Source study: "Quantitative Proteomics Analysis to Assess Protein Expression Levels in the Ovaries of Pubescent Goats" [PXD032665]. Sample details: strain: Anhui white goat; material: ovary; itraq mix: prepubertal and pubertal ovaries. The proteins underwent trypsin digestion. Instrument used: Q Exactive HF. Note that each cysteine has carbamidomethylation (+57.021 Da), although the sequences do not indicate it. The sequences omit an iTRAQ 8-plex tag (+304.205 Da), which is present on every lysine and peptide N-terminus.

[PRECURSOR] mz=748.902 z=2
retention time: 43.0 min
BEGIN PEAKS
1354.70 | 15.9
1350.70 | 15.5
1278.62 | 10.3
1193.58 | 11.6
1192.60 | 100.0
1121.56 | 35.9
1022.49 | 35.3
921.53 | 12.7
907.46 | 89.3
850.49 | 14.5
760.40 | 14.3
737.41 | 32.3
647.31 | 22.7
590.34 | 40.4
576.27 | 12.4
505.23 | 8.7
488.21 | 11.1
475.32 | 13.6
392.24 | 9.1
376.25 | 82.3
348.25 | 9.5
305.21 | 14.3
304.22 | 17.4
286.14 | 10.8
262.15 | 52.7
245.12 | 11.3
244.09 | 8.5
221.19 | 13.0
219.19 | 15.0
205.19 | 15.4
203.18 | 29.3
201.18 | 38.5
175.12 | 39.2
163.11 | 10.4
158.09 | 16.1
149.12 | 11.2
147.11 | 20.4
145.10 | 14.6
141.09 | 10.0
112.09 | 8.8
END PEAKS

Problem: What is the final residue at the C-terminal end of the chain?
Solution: R (arginine).

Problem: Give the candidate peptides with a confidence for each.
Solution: AVDFLAANESR (prob. 99%)

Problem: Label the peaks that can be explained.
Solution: 907.46 y8 | 376.25 b1 | 262.15 y2 | 590.34 b3 | 175.12 y1 | 1121.56 y10 | 1022.49 y9 | 737.41 b4 | 647.31 y6 | 158.09 y1-NH3 | 850.49 b5 | 760.40 y7 | 475.32 b2 | 921.53 b6 | 576.27 y5 | 245.12 y2-NH3 | 488.21 y4-NH3 | 348.25 a1 | 112.09 imm(R-NH3) | 505.23 y4 | 244.09 int(NE)

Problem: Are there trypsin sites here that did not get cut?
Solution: Missed sites: 0.

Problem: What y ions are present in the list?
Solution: y1, y2, y4, y5, y6, y7, y8, y9 and y10.

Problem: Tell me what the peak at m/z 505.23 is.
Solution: Ion: y4. m/z: 505.23. Corresponds to the last 4 residues (NESR), charge 1+.